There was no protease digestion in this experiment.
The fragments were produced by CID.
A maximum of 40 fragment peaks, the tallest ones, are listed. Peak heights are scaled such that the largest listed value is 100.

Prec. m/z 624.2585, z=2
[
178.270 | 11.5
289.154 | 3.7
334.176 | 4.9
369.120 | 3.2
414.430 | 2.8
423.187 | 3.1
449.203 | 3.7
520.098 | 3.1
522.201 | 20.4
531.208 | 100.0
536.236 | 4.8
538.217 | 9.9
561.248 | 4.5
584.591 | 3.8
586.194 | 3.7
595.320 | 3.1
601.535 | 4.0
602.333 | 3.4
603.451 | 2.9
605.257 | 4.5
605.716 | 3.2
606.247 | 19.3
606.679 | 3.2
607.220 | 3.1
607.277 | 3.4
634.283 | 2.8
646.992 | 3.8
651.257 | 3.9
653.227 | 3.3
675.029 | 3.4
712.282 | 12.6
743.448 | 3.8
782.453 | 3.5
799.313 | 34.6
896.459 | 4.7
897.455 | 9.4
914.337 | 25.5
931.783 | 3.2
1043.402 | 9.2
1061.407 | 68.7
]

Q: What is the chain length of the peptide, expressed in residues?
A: 11 residues long.

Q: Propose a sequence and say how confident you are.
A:
* SVFDSSSDM(ox)EK (confidence 99%)

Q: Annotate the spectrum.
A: 334.18 -> b3, 423.19 -> y3, 449.20 -> b4, 522.20 -> y9-H2O²⁺, 531.21 -> y9²⁺, 536.24 -> b5, 538.22 -> y4, 561.25 -> y5-CH4SO, 605.26 -> b6-H2O, 712.28 -> y6, 799.31 -> y7, 914.34 -> y8, 1043.40 -> y9-H2O, 1061.41 -> y9